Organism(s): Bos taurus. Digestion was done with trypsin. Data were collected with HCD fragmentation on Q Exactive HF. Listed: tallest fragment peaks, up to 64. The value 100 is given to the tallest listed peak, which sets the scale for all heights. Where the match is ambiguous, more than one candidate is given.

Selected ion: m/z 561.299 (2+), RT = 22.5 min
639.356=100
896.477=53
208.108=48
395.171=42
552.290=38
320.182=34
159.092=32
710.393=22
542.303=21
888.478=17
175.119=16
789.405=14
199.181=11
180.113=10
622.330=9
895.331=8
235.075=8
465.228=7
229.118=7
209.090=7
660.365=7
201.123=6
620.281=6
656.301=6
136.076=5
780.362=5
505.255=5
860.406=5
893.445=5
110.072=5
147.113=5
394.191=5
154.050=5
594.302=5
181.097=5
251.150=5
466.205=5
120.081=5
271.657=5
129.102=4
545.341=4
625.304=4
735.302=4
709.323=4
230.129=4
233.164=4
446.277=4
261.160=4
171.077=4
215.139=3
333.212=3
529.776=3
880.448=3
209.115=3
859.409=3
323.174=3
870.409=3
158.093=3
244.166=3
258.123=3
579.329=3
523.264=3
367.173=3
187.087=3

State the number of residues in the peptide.
10 residues.

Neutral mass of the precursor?
Result 1120.583 Da; calc: (m/z − 1.00728) × 2.

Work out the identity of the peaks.
- y6, 639.356
- y8, 896.477
- b2-H2O, 208.108
- b3-NH3, 395.171
- prec-H2O^2, 552.290
- y6^2, 320.182
- imm. W, 159.092
- y7, 710.393
- y5, 542.303
- y1, 175.119
- y6-NH3, 622.330
- b4-H2O, 465.228
- b2-NH3, 209.090
- b3-H2O, 394.191
- b4-NH3, 466.205
- y5^2, 271.657
- internal WA-CO, 230.129
- b8-NH3, 859.409
- internal PPQ, 323.174
- y1-NH3, 158.093
- internal WA, 258.123

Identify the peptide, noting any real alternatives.
- QPWAPPQAAR 99%

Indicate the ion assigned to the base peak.
Ion: y6. m/z: 639.356. Corresponds to the last 6 residues (PPQAAR), charge 1+.

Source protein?
Cathelicidin-1 (CATHL1, P22226), residues 135 to 144.

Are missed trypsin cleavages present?
Zero.

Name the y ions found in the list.
y1, y5, y6, y7 and y8.